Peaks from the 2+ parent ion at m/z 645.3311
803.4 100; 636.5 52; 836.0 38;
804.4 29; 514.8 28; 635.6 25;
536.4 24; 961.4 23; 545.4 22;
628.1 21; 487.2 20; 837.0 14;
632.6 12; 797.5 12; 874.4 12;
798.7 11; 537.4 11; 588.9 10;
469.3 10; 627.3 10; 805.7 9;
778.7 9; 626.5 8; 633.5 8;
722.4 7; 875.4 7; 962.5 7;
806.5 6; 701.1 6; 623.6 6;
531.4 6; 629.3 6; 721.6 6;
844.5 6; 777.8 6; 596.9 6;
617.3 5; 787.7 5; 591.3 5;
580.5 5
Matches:
- ISQSAPEWMLK	near certain, 99%
Calculated mass: 1288.6486 Da; Error: -0.7 ppm; Matched intensity: 48%; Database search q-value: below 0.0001; Residues whose order the peaks leave open: P6-K11
Ion assignments: 803.4 is y(6), 874.4 is y(7), 961.4 is y(8), 545.4 is y(9)^2, 588.9 is y(10)^2, 487.2 is b(5), 469.3 is b(5)-H2O, 636.5 is precursor-H2O^2, 804.4 is y(6) isotope, 875.4 is y(7) isotope, 962.5 is y(8) isotope

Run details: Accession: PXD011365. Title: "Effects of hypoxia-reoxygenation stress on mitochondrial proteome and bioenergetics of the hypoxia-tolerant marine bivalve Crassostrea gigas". The analysed material came from Magallana gigas. Peptides were produced with trypsin as the protease. Low-resolution MS/MS; allow 0.5 m/z on fragment masses.